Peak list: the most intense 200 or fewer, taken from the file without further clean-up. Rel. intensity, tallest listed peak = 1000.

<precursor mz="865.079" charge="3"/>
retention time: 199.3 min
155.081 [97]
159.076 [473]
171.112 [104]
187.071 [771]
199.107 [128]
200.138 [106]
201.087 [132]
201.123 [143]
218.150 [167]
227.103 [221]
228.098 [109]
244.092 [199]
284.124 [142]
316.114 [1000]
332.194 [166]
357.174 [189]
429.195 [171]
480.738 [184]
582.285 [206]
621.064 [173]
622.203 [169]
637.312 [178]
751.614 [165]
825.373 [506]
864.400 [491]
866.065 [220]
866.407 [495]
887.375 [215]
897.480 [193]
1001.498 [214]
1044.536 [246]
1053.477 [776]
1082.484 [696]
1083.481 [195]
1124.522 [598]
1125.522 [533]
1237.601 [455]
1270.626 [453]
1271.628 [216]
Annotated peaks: 159.076 = a2, 171.112 = LG internal, 187.071 = b2, 200.138 = y2-18, 201.087 = AE internal, 201.123 = y2-17, 218.150 = y2, 244.092 = EN internal, 316.114 = b3, 332.194 = y3, 357.174 = IEN internal, 429.195 = b4, 582.285 = y5, 825.373 = y7, 887.375 = b9, 1053.477 = y9, 1124.522 = y10, 1125.522 = y10 iso1, 1237.601 = y11
Candidate sequences:
* DAELGDSQAIENLLADLNESYNAK 90%
Formula: C109H173N29O44
Theoretical neutral mass: 2592.2191 Da
Intensity explained: 58%
Bond coverage: 11 of 23
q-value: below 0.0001
Precursor neutral mass: 2592.215 Da
Stretches of unproven order: D1-A2, G5-A9, I10-L13, D16-L17, N18-E19, S20-Y21, A23-K24

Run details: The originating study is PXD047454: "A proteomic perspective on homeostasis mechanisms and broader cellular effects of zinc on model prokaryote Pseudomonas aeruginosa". The sample material stems from Pseudomonas aeruginosa PAO1. Digestion enzyme: trypsin. Measurements were performed with Q Exactive as the instrument.